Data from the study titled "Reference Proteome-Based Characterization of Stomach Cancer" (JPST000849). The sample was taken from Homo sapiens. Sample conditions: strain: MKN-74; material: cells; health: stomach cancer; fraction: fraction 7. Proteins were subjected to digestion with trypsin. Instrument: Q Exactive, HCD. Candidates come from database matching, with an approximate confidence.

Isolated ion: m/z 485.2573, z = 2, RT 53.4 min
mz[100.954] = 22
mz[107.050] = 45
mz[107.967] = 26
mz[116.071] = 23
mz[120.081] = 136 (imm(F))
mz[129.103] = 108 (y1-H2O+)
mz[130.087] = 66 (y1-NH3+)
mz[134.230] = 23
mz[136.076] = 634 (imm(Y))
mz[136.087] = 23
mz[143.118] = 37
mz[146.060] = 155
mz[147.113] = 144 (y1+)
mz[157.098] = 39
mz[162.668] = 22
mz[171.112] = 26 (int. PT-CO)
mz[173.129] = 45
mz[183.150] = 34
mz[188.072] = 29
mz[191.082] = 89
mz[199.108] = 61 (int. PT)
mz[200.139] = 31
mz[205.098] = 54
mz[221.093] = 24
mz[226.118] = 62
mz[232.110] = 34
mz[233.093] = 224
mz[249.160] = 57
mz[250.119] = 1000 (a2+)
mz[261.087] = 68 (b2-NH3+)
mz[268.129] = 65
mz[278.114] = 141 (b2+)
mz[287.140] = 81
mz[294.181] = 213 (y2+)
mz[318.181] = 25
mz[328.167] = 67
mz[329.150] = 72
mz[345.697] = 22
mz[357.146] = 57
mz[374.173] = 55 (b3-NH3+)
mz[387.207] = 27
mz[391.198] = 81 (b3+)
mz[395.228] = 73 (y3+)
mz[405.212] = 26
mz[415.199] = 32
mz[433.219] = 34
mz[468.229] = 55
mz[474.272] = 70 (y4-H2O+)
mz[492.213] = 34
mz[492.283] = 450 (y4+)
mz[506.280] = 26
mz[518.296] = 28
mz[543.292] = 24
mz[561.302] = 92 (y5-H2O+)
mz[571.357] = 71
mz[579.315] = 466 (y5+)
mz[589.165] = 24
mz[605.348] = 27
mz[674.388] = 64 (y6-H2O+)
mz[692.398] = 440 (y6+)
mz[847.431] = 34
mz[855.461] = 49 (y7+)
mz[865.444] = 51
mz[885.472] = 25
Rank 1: NYLSPTFK
Est. probability: 0.99
Not ruled out: none close
Modified residues: none
Formula: C46H68N10O13
Monoisotopic mass: 968.4967 Da
Precursor error: +3.4 ppm
Backbone bonds with an ion: 7 of 7
Measured neutral mass: 968.500 Da
Stretches of unproven order: none